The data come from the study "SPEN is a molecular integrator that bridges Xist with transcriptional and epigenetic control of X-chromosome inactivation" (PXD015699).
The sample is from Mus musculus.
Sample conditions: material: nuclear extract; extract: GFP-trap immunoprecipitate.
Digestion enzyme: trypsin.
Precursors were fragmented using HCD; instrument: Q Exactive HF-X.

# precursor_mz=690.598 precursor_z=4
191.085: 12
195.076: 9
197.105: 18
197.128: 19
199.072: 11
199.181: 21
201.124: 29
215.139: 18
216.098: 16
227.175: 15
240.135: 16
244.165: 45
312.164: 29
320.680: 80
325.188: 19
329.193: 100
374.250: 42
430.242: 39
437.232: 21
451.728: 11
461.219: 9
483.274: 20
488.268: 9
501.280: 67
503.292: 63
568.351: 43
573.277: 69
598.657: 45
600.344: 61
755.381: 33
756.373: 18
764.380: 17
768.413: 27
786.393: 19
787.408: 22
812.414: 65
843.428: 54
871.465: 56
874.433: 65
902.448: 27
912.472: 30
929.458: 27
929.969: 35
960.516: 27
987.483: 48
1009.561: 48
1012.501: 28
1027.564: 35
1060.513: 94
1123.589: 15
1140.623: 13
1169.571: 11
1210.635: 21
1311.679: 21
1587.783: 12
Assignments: {"y3": 374.250, "y4": 503.292, "y5 2+": 320.680, "y6": 755.381, "y7": 902.448, "y7 2+": 451.728, "b5": 573.277, "b7": 787.408, "b9": 987.483, "b14 2+": 843.428, "b16 2+": 929.458, "b18 2+": 1060.513, "y5-NH3 2+": 312.164, "b2-NH3": 197.105, "b11-H2O": 1210.635}
Proposed sequence: GRFPDLTAELQRWDTAFDHEKAR, probability 0.90
Modified residues: none | Intensity explained: 35% | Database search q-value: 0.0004 | Protein's organism: Mus musculus